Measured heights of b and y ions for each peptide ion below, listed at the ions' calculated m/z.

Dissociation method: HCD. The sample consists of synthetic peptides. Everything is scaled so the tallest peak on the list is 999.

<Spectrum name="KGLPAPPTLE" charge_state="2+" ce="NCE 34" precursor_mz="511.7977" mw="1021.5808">
<Mz>148.060 467.298 762.451 261.145 556.298 875.535 299.208 564.350 282.679 459.245 396.261 381.729 331.205 661.403 724.388 627.335 362.192</Mz>
<relInt>999 943 848 538 529 309 187 167 153 116 74 48 45 28 24 20 14</relInt>
<ann>"y1" "b5" "b8" "y2" "y5" "b9" "b3" "b6" "b6²⁺" "y4" "b4" "b8²⁺" "b7²⁺" "b7" "y7" "y6" "y3"</ann>
</Spectrum>

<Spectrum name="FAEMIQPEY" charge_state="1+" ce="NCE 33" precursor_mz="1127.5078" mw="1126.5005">
<Mz>348.155 479.196 408.177 219.113 592.280 311.124 536.235 720.339 182.081 817.391</Mz>
<relInt>999 517 397 327 151 77 63 54 25 7</relInt>
<ann>"b3" "b4" "y3" "b2" "b5" "y2" "y4" "b6" "y1" "b7"</ann>
</Spectrum>

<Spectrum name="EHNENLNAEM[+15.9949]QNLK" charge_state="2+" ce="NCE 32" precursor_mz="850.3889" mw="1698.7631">
<Mz>267.109 381.152 147.113 260.197 374.240 737.321 649.334 963.456 624.237 510.194 849.413 1051.444 1076.541 922.401 526.226</Mz>
<relInt>999 330 174 165 155 146 140 129 128 116 81 53 45 42 28</relInt>
<ann>"b2" "b3" "y1" "y2" "y3" "b6" "y5" "y8" "b5" "b4" "y7" "b9" "y9" "b8" "b9²⁺"</ann>
</Spectrum>

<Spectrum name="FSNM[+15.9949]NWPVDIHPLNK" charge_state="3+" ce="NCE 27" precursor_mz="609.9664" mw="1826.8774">
<Mz>516.795 471.293 1032.584 609.835 836.462 361.221 796.308 935.531 608.352 797.396 840.912 235.108 721.436 666.857 304.679 740.374 418.735 496.186 261.156 349.151 147.113 1107.456 374.240 679.303 610.229 468.269 1218.663 1332.706 992.429 1220.541</Mz>
<relInt>999 594 470 382 340 250 231 167 162 147 144 140 112 109 109 104 94 89 85 76 59 37 36 30 27 27 23 19 13 11</relInt>
<ann>"y9²⁺" "y4" "y9" "y10²⁺" "y7" "y6²⁺" "b6" "y8" "y5" "y13²⁺" "y14²⁺" "b2" "y6" "y11²⁺" "y5²⁺" "y12²⁺" "y7²⁺" "b4" "y2" "b3" "y1" "b9" "y3" "b11²⁺" "b5" "y8²⁺" "y10" "y11" "b8" "b10"</ann>
</Spectrum>

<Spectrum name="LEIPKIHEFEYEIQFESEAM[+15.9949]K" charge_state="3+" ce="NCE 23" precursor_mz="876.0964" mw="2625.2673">
<Mz>764.888 243.134 857.371 1136.036 985.430 885.459 821.430 1098.514 618.835 710.303 700.366 356.218 581.260 958.993 1227.556 1192.578 1023.515 365.185 1390.620 1528.768 494.228 147.113 549.760 1641.852 1236.662 554.313 1240.588 294.148 493.218 480.779 1131.552 1399.726 966.920 960.551 1167.070 694.450 831.509 1087.509 1519.662 1107.620 695.813</Mz>
<relInt>999 953 817 596 541 494 468 406 379 328 288 251 245 211 172 130 130 124 114 109 102 93 88 85 84 81 79 78 76 69 64 57 56 52 51 48 45 43 42 36 32</relInt>
<ann>"b12²⁺" "b2" "y7" "y18²⁺" "y8" "b14²⁺" "b13²⁺" "y9" "b10²⁺" "y6" "b11²⁺" "b3" "y5" "b15²⁺" "y10" "y19²⁺" "b16²⁺" "y3" "y11" "b12" "y4" "y1" "y9²⁺" "b13" "b10" "b9²⁺" "b20²⁺" "y2" "y8²⁺" "b8²⁺" "b18²⁺" "b11" "y15²⁺" "b8" "b19²⁺" "b6" "b7" "y17²⁺" "y12" "b9" "y11²⁺"</ann>
</Spectrum>

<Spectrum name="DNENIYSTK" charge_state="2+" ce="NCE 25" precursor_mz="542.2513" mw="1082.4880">
<Mz>498.256 854.425 725.383 335.193 230.077 611.340 586.247 248.160 359.120 473.163 147.113 484.738 749.310 427.716 937.390 968.468 363.195</Mz>
<relInt>999 708 684 646 561 384 198 178 177 162 125 81 40 39 9 4 2</relInt>
<ann>"y4" "y7" "y6" "y3" "b2" "y5" "b5" "y2" "b3" "b4" "y1" "y8²⁺" "b6" "y7²⁺" "b8" "y8" "y6²⁺"</ann>
</Spectrum>

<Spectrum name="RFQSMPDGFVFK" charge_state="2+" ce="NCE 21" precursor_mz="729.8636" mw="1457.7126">
<Mz>862.388 597.340 294.181 1165.546 147.113 1066.477 1312.614 583.277 533.742 650.308 809.419 393.250 919.409 656.811</Mz>
<relInt>999 987 932 807 338 338 299 288 247 154 78 62 55 54</relInt>
<ann>"b7" "y5" "y2" "b10" "y1" "b9" "b11" "b10²⁺" "b9²⁺" "b5" "y7" "y3" "b8" "b11²⁺"</ann>
</Spectrum>

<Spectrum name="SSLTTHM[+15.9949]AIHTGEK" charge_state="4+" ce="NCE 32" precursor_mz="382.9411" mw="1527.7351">
<Mz>147.113 434.225 571.283 755.405 333.177 520.253 175.071 902.440 286.145 380.854 684.367 621.301 276.155 570.777 414.536 451.724</Mz>
<relInt>999 993 850 538 515 508 410 400 307 261 260 251 114 106 98 93</relInt>
<ann>"y1" "y4" "y5" "y7" "y3" "y9²⁺" "b2" "y8" "y5²⁺" "y10³⁺" "y6" "y11²⁺" "y2" "y10²⁺" "y11³⁺" "y8²⁺"</ann>
</Spectrum>